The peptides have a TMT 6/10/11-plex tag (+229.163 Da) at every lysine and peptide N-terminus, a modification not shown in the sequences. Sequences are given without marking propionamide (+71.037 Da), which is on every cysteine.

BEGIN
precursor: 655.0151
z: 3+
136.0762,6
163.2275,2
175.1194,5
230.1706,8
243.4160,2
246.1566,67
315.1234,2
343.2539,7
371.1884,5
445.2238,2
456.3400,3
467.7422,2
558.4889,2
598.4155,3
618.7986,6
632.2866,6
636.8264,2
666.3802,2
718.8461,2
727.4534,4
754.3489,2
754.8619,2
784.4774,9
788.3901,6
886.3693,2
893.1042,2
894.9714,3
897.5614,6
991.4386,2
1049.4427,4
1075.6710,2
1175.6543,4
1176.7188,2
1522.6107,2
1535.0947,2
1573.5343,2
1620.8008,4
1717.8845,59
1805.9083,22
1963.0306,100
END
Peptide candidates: {"LLAAEGLYDRPCDAR": "99%"}
Modified residues: only the fixed ones; Molecular formula: C82[13C]4H140N23[15N]O26S; Error: +2.0 ppm; Cleavages seen: 11 of 14; Protein: C2 calcium-dependent domain-containing protein 4C (C2cd4c, Q5HZI2); Organism: Mus musculus; Observed mass: 1962.023 Da; Residues the ladder does not order: Y8-D9, P11-D13
Matched peaks: Y immonium at 136.0762 | y1 at 175.1194 | whole tag at 230.1706 | y2 at 246.1566 | b1 at 343.2539 | b2 at 456.3400 | b4 at 598.4155 | y10++ at 618.7986 | y5 at 632.2866 | b10++ at 666.3802 | y12++ at 718.8461 | b5 at 727.4534 | y13++ at 754.3489 | b6 at 784.4774 | y6 at 788.3901 | y7-NH3 at 886.3693 | b14++ at 894.9714 | b7 at 897.5614 | y8-NH3 at 1049.4427 | b9 at 1175.6543 | y14 at 1620.8008 | b13 at 1717.8845 | precursor at 1963.0306

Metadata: Sample species: Mus musculus. Conditions of this sample: material: brain myelin; mixed conditions: wild type and FA2H knockout at 6, 13 and 17 months. Protease for the digest: trypsin. Analysis was carried out on LTQ Orbitrap Velos. Where isotope peaks gave a fragment's charge, it was converted to its singly charged m/z.